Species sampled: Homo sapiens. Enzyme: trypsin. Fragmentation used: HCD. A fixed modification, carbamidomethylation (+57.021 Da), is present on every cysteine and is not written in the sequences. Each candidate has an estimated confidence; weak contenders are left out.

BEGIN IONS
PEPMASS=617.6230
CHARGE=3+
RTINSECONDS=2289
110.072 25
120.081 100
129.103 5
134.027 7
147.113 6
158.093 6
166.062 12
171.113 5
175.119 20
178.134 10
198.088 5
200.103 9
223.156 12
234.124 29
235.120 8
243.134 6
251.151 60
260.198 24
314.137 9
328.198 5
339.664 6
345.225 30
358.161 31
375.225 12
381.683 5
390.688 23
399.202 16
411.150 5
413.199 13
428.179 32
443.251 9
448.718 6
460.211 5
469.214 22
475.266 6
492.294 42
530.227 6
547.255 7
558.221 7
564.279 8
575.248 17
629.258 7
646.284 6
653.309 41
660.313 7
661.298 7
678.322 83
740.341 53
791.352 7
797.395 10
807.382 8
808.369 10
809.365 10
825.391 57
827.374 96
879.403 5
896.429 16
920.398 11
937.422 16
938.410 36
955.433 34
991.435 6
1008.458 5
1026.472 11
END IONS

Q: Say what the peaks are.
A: {"y(1)": 175.119, "y(3)": 345.225, "y(4)": 492.294, "y(8)": 955.433, "y(9)": 1026.472, "b(2)": 251.151, "b(5)": 564.279, "b(6)": 678.322, "b(6)++": 339.664, "b(7)": 825.391, "b(7)++": 413.199, "b(8)": 896.429, "b(8)++": 448.718, "y(1)-NH3": 158.093, "y(3)-NH3": 328.198, "y(4)-NH3": 475.266, "y(7)-NH3": 809.365, "y(8)-H2O": 937.422, "y(8)-NH3": 938.410, "y(8)-H2O++": 469.214, "b(6)-H2O": 660.313, "b(6)-NH3": 661.298, "b(7)-H2O": 807.382, "b(7)-NH3": 808.369, "b(8)-NH3": 879.403, "a(2)": 223.156, "a(7)": 797.395, "internal GL": 171.113, "internal HP": 235.120, "internal PTD": 314.137, "internal PTDN": 428.179, "internal PTDNF": 575.248, "internal PTDNFA": 646.284, "Imm-H": 110.072, "Imm-F": 120.081}

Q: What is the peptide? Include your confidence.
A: LHPTDNFAQ(+0.98)SSCFGLR [99%]

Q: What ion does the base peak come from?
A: The peak at m/z 120.081 is assigned to Imm-F, which represents the immonium ion of phenylalanine.